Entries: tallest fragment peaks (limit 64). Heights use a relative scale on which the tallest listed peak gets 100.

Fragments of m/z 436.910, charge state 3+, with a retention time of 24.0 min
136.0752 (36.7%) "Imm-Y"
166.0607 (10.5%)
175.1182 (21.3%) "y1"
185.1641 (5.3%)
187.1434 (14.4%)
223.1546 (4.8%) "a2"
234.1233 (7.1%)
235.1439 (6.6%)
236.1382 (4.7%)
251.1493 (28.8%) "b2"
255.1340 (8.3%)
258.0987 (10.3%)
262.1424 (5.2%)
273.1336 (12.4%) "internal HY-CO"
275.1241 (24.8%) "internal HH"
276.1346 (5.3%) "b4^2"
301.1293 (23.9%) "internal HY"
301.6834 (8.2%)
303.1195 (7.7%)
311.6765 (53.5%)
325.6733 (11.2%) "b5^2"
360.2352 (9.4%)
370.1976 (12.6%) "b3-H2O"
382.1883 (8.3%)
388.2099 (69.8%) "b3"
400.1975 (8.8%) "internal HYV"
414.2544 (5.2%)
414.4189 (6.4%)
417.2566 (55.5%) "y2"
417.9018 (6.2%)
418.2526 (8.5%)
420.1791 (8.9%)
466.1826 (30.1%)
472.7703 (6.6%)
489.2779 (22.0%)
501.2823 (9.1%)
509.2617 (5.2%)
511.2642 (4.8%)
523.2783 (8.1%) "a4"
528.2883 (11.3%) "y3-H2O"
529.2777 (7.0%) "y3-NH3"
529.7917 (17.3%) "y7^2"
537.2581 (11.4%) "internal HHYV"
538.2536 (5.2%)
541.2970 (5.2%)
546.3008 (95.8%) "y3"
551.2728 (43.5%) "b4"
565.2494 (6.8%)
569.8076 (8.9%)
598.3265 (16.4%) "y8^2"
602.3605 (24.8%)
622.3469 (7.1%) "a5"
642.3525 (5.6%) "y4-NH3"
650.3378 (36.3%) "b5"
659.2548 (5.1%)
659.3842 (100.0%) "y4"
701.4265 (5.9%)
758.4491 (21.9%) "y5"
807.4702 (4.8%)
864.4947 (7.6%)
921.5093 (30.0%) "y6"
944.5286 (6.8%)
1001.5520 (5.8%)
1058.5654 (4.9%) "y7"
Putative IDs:
#1 IHHYVIEK[GG]R (secure, 99%)
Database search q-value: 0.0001
Organism: Mus musculus
Neutral mass: 1307.708 Da
Order not fixed by the main ion series: none

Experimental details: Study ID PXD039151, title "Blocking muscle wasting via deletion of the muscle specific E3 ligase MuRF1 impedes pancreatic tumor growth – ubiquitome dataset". In terms of species, the sample is from Mus musculus. Tibialis anterior muscles pooled per group (3-6 mice), proteins extracted and trypsin digested, diGly (K-ε-GG) peptides enriched with the PTMScan Ubiquitin Remnant Motif kit, LC-MS/MS on Orbitrap Fusion Lumos. Experimental condition: material: tibialis anterior muscle (pooled); extract: diGly (K-ε-GG) ubiquitin remnant peptide enrichment. Enzyme: trypsin. Fragmentation by HCD; spectra measured on Orbitrap Fusion Lumos.